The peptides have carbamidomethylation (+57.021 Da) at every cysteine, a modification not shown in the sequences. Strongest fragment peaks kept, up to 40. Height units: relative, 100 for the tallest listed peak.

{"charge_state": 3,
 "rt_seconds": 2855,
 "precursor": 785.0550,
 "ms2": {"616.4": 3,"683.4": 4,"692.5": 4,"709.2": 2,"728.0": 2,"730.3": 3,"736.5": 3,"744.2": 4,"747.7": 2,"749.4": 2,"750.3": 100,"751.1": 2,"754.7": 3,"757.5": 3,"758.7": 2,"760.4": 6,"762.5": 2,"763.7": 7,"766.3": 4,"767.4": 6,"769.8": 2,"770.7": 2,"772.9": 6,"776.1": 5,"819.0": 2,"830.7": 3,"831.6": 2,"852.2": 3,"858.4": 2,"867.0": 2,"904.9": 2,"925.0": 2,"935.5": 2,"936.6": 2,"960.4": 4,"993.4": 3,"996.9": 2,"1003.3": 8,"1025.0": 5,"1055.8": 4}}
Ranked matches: no reliable match

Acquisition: Organism: Mus musculus. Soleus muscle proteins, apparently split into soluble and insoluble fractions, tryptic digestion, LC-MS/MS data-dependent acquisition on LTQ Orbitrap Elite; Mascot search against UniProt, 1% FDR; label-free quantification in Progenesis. Recorded for this sample: strain: C57BL/6J; material: soleus muscle; treatment: hypergravity. Protein digestion was performed with trypsin. Mass spectrometer: LTQ Orbitrap Elite. The fragment scans are low resolution (about ±0.5 m/z).